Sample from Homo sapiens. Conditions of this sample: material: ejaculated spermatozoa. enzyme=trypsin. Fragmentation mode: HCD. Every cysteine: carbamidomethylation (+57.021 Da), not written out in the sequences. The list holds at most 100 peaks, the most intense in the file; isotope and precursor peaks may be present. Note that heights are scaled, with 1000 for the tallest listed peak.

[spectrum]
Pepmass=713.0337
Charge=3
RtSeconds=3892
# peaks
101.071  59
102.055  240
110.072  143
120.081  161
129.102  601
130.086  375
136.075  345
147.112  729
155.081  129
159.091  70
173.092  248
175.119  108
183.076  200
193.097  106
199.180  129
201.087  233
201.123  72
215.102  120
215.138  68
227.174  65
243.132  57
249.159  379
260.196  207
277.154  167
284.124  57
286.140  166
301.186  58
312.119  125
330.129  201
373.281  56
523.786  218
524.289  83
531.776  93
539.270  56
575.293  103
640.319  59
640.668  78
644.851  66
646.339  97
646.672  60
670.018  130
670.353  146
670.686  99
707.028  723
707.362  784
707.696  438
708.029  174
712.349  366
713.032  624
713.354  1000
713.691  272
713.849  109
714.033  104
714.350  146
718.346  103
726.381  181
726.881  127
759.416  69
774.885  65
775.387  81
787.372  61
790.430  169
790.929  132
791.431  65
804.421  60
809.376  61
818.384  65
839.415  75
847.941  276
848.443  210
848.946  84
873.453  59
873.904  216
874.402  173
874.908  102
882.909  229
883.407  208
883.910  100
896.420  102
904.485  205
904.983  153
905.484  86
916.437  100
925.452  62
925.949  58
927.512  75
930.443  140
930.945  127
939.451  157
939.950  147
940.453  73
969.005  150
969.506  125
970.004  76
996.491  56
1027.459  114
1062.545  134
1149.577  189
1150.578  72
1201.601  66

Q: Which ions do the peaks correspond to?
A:
y1 +K: 147.112
y2 +I: 260.196
y3 +I: 373.281
y8^2+: 523.786
y10^2+ +LE: 644.851
y11^2+ +Y: 726.381
y12^2+ +K: 790.430
y13^2+ +D: 847.941
y14^2+ +L: 904.485
y15^2+ +E: 969.005
y15^3+: 646.339
y16^3+ +A: 670.018
b2 +EA: 201.087
b3 +E: 330.129
b13^2+: 818.384
b14^2+ +E: 882.909
b15^2+ +I: 939.451
y1-18: 129.102
y1-17: 130.086
b2-18: 183.076
b3-18: 312.119
b13-18^2+: 809.376
b14-18^2+: 873.904
b15-18^2+: 930.443
a1: 102.055
a2: 173.092
parent-18^3+: 707.028
parent^3+: 713.032
internal II-28: 199.180
internal EL-28: 215.138
internal II: 227.174
internal EL: 243.132
internal YL-28: 249.159
internal YL: 277.154
imm Y: 136.075
y8^2+ 13C: 524.289
y15^3+ 13C: 646.672
y16^3+ 13C: 670.353
y16^3+ 13C2: 670.686
parent-18^3+ 13C: 707.362
parent-18^3+ 13C2: 707.696
parent-18^3+ 13C3: 708.029
y11^2+ 13C: 726.881
y12^2+ 13C: 790.929
y12^2+ 13C2: 791.431
y13^2+ 13C: 848.443
y13^2+ 13C2: 848.946
b14-18^2+ 13C: 874.402
b14-18^2+ 13C2: 874.908
b14^2+ 13C: 883.407
b14^2+ 13C2: 883.910
y14^2+ 13C: 904.983
y14^2+ 13C2: 905.484
b15-18^2+ 13C: 930.945
b15^2+ 13C: 939.950
b15^2+ 13C2: 940.453
y15^2+ 13C: 969.506
y15^2+ 13C2: 970.004

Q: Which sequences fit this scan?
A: EAELDKYLECRVEEIIK - 99%